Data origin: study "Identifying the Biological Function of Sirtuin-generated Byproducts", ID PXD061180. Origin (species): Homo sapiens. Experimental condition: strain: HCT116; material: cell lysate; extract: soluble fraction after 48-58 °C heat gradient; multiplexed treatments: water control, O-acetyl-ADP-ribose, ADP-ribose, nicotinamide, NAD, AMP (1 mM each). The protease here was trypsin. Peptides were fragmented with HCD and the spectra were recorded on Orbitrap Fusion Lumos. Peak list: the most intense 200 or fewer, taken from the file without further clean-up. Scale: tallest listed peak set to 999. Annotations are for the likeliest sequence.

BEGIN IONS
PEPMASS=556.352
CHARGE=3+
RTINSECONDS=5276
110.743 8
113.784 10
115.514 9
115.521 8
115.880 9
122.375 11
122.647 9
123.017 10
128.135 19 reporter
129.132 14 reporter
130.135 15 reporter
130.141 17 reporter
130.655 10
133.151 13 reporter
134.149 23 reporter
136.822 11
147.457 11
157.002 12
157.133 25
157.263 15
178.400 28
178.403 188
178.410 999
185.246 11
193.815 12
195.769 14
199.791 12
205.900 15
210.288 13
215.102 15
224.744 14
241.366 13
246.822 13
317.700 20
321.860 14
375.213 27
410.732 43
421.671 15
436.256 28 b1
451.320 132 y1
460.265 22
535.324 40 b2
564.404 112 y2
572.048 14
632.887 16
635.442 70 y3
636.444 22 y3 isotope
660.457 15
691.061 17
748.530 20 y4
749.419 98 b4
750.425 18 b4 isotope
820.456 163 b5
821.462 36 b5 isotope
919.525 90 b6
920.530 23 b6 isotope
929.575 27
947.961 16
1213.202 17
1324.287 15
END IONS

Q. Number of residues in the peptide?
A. Its length is 10 residues.

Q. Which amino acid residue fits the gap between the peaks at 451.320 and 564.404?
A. Observed 113.084, residue mass 113.084, matched to leucine or isoleucine (L/I).

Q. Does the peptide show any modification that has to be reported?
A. Yes, the peptide carries a TMTpro tag on the N-terminus and a TMTpro tag on K10.

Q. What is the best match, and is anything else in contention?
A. (+304.21)-MVVDAVLAIK(+304.21) [confident, 99%]

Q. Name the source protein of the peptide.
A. T-complex protein 1 subunit alpha (TCP1, P17987), residues 171 to 180.

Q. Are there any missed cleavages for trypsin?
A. Missed sites: 0.